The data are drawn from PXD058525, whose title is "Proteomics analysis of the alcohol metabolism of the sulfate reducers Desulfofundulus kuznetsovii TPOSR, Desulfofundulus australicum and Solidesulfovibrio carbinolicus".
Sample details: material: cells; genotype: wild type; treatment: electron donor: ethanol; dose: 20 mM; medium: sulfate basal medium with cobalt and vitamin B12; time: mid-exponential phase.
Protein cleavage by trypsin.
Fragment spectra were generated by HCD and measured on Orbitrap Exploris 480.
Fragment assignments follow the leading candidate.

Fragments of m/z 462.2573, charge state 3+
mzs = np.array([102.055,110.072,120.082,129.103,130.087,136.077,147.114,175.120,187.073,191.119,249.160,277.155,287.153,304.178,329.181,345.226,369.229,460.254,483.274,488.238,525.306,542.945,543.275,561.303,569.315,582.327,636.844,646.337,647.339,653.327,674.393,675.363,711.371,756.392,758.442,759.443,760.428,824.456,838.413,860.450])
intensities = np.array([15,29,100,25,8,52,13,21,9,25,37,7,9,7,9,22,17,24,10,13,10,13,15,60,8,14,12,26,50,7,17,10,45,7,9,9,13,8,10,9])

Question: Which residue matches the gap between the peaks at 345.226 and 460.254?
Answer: Subtraction gives 115.028, which matches the residue mass of aspartate (D) (115.027).

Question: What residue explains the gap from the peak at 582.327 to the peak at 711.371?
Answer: Measured gap 129.044 versus residue mass 129.043: a match to glutamate (E).

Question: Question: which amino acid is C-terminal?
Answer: Arginine (R).

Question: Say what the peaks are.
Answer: y1 +R = 175.120 | y3 +AV = 345.226 | y4 +D = 460.254 | y5 +T = 561.303 | y6 +I = 674.393 | y8 +GE = 860.450 | b3 +KAE = 329.181 | b5 +PV = 525.306 | b6 +G = 582.327 | b7 +E = 711.371 | b8 +I = 824.456 | imm(E) = 102.055

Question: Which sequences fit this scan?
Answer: KAEPVGEITDAVR 99%

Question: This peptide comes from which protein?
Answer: Peptide deformylase (def, A0A4P6HFN4, Solidesulfovibrio carbinolicus), residues 16 to 28.